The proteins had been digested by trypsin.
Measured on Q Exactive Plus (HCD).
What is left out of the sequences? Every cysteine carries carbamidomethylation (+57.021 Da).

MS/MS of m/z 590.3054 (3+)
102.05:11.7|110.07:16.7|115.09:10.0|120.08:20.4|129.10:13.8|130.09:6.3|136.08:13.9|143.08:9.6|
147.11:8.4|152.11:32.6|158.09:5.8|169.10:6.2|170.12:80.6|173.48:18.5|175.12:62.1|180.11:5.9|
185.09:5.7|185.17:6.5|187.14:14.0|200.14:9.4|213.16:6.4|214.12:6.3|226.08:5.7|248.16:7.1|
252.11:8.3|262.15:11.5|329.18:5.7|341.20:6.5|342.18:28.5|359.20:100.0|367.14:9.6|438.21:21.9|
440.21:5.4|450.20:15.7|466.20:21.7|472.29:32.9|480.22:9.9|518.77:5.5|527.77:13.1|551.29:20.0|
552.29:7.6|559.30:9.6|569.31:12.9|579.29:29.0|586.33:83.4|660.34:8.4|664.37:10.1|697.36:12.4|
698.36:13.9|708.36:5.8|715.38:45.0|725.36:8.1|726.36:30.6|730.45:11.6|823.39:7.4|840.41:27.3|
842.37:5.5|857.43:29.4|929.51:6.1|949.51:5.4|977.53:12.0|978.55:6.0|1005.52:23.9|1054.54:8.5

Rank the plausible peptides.
  VDNHLFNK(+86.04)ENLPSR | 90%

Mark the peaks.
{"175.12": "y1+ +R", "262.15": "y2+ +S", "359.20": "y3+ +P", "180.11": "y3++", "472.29": "y4+ +L", "586.33": "y5+ +N", "715.38": "y6+ +E", "929.51": "y7+ +K(+86.04)", "466.20": "b4+", "579.29": "b5+ +L", "726.36": "b6+ +F", "840.41": "b7+ +N", "1054.54": "b8+ +K(+86.04)", "527.77": "b8++", "158.09": "y1-NH3+", "341.20": "y3-H2O+", "342.18": "y3-NH3+", "569.31": "y5-NH3+", "697.36": "y6-H2O+", "698.36": "y6-NH3+", "708.36": "b6-H2O+", "518.77": "b8-H2O++", "438.21": "a4+", "551.29": "a5+", "185.09": "int. PS", "252.11": "int. NH", "329.18": "int. NK(+86.04)", "367.14": "int. DNH", "480.22": "int. DNHL", "102.05": "Imm-E", "110.07": "Imm-H", "120.08": "Imm-F"}

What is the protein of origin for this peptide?
Phosphatidylinositol 5-phosphate 4-kinase type-2 beta (Pip4k2b, Q80XI4), residues 79 to 92.

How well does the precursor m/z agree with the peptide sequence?
The m/z should be 590.3041 in theory, so the error is +2.2 ppm.